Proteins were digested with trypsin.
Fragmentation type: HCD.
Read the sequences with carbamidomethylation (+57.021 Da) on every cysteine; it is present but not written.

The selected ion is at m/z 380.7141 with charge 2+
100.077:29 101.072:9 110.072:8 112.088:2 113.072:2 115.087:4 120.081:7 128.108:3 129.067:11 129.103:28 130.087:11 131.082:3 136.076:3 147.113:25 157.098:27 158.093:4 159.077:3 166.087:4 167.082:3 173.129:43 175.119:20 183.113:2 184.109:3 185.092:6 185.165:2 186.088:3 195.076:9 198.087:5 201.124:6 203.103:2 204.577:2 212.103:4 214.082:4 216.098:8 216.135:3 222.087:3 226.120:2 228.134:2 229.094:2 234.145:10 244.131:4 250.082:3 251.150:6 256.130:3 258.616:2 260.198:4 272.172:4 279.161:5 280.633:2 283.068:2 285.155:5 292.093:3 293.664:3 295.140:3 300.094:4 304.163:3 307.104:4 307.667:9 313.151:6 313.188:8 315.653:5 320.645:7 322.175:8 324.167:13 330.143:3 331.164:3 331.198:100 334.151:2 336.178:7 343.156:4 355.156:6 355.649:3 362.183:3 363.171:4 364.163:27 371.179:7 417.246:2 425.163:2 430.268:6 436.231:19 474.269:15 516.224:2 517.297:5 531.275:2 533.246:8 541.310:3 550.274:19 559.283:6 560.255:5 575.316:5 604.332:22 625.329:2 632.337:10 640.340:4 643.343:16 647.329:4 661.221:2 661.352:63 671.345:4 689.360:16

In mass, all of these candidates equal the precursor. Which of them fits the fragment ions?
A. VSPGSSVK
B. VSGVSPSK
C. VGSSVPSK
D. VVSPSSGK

Selected: C, VGSSVPSK.

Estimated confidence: 99%
Peak identities:
| m/z | ion |
|---|---|
| 129.103 | a(2) |
| 130.087 | y(1)-NH3 |
| 147.113 | y(1) |
| 157.098 | b(2) |
| 167.082 | internal PS-H2O |
| 185.092 | internal PS |
| 216.135 | a(3) |
| 226.120 | b(3)-H2O |
| 234.145 | y(2) |
| 244.131 | b(3) |
| 293.664 | y(6)-H2O 2+ |
| 313.151 | b(4)-H2O |
| 313.188 | y(3)-H2O |
| 322.175 | y(7)-H2O 2+ |
| 331.164 | b(4) |
| 331.198 | y(3) |
| 430.268 | y(4) |
| 517.297 | y(5) |
| 604.332 | y(6) |
| 643.343 | y(7)-H2O |
| 661.352 | y(7) |
Probable co-eluting peptide: AGGTGLER, charge 2, m/z 380.70; its peaks: b(2) 129.067, y(1) 175.119, b(3) 186.088, y(2) 304.163, y(3) 417.246, y(4) 474.269, y(5) 575.316, y(6) 632.337, y(7) 689.360